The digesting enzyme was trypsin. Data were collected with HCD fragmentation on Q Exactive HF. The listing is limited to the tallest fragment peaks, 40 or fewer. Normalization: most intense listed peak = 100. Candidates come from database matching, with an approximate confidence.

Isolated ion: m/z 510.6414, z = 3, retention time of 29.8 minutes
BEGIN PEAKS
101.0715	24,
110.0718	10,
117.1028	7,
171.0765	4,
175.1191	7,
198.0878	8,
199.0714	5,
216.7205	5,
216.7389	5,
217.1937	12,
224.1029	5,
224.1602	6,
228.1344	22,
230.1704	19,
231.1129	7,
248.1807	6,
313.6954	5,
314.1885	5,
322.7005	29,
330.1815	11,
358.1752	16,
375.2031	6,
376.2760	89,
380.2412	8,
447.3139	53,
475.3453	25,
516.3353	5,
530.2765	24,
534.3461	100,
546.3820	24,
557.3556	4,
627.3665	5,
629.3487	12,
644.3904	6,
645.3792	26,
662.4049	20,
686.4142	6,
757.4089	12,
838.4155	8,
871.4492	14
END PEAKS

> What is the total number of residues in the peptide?
Number of residues: 10.

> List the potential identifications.
(+229.16)-NGEVQNLAVK(+229.16)
Assignment confidence: 99%

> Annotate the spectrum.
- y1, 376.2760
- y2, 475.3453
- immonium Q, 101.0715
- b3, 530.2765
- y3, 546.3820
- intact tag, 230.1704
- b6, 871.4492
- b5, 757.4089
- b4, 629.3487